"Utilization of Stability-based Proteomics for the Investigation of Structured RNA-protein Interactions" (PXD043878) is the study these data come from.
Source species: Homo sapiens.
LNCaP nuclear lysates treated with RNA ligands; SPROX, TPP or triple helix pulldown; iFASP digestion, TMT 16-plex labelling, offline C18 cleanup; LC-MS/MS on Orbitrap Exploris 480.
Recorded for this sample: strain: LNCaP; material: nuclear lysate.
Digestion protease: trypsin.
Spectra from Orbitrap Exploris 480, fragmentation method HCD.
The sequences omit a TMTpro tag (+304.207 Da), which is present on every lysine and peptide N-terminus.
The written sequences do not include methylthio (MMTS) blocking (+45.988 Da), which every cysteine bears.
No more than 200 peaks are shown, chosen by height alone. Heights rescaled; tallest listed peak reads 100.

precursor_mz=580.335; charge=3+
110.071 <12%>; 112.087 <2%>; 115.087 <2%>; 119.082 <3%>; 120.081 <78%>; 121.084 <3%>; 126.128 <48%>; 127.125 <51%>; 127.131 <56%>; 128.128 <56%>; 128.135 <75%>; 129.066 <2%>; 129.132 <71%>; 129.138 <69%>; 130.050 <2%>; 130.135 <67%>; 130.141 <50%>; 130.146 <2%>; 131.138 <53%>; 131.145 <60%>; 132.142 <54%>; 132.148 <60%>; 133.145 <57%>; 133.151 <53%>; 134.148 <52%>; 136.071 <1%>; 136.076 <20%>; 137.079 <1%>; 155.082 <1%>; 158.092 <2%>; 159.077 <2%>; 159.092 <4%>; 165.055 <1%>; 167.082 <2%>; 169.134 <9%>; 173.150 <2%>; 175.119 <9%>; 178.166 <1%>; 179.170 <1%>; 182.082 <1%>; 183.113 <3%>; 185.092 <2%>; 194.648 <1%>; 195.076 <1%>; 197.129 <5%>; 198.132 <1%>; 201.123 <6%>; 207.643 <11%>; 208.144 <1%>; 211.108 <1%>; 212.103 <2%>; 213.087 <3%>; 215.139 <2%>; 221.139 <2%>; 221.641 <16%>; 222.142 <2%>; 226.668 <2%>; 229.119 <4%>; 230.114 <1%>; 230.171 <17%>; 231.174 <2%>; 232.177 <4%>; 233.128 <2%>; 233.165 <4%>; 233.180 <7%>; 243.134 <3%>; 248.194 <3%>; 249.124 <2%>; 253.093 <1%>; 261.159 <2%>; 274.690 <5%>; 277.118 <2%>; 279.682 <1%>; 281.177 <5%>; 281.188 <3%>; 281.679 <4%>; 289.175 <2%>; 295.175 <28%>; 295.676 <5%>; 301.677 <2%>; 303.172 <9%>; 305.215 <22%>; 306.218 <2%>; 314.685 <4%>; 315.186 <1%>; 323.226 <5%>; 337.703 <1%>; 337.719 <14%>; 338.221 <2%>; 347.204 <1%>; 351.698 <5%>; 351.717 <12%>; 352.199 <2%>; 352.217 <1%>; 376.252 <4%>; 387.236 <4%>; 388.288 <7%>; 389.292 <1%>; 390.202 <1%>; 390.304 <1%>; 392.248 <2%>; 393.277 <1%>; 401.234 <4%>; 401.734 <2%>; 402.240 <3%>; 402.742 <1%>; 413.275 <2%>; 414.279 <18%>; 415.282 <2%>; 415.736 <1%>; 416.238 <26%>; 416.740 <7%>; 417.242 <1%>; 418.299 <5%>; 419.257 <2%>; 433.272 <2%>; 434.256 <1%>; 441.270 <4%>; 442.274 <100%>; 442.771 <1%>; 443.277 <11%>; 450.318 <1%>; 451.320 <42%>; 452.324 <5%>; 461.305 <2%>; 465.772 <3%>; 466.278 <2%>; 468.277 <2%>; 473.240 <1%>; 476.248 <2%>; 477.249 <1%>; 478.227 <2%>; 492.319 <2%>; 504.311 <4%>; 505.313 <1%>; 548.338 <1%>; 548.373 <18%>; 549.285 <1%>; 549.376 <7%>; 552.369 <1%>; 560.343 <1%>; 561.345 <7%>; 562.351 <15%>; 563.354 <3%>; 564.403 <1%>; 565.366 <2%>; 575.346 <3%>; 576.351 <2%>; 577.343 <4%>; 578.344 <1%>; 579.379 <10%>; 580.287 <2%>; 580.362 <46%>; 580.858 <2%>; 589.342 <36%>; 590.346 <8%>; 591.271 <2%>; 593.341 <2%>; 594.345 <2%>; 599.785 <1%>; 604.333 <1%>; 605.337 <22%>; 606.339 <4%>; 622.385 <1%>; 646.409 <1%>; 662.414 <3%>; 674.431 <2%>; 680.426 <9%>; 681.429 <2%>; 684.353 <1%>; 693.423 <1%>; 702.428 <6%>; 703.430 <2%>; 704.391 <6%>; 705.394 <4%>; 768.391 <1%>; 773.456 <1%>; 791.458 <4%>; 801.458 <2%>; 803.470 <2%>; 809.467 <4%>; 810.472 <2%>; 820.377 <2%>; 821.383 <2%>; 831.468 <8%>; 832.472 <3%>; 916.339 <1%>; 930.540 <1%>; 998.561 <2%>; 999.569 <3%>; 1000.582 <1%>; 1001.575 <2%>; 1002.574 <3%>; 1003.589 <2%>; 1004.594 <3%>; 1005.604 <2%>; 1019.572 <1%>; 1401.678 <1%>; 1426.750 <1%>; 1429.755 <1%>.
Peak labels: [(451.320, "y1"), (680.426, "y3"), (809.467, "y4"), (442.274, "b1"), (221.641, "b1(2+)"), (589.342, "b2"), (295.175, "b2(2+)"), (702.428, "b3"), (351.717, "b3(2+)"), (831.468, "b4"), (416.238, "b4(2+)"), (930.540, "b5"), (465.772, "b5(2+)"), (562.351, "y2-NH3"), (662.414, "y3-H2O"), (791.458, "y4-H2O"), (1019.572, "y6-H2O"), (414.279, "a1"), (561.345, "a2"), (674.431, "a3"), (803.470, "a4"), (201.123, "internal EV-CO"), (211.108, "internal EV-H2O"), (212.103, "internal TQ-H2O"), (215.139, "internal IE-CO"), (229.119, "internal EV"), (230.114, "internal TQ"), (233.165, "internal FI-CO"), (243.134, "internal IE"), (261.159, "internal FI"), (390.202, "internal FIE"), (110.071, "H immonium"), (120.081, "F immonium"), (305.215, "cleaved tag"), (126.128, "reporter"), (127.125, "reporter"), (127.131, "reporter"), (128.128, "reporter"), (128.135, "reporter"), (129.132, "reporter"), (129.138, "reporter"), (130.135, "reporter"), (130.141, "reporter"), (130.146, "reporter"), (131.138, "reporter"), (131.145, "reporter"), (132.142, "reporter"), (132.148, "reporter"), (133.145, "reporter"), (133.151, "reporter"), (134.148, "reporter"), (121.084, "F immonium 13C"), (222.142, "b1(2+) 13C"), (295.676, "b2(2+) 13C"), (306.218, "cleaved tag 13C"), (352.217, "b3(2+) 13C"), (415.282, "a1 13C"), (416.740, "b4(2+) 13C"), (417.242, "b4(2+) 13C2"), (443.277, "b1 13C"), (452.324, "y1 13C"), (466.278, "b5(2+) 13C"), (563.354, "y2-NH3 13C"), (590.346, "b2 13C"), (681.429, "y3 13C"), (703.430, "b3 13C"), (810.472, "y4 13C"), (832.472, "b4 13C")]
Hits:
1. HFIEVETQK (confidence 99%)
Formula: C67[13C]14H129N15[15N]4O22; Monoisotopic mass: 1737.9911 Da; Protein match: Mitochondrial import inner membrane translocase subunit Tim8 A (TIMM8A, O60220); Position in protein: 21-29; Measured neutral mass: 1737.983 Da; Cleavage: one end was not made by the enzyme; Residues the ladder does not order: T7-Q8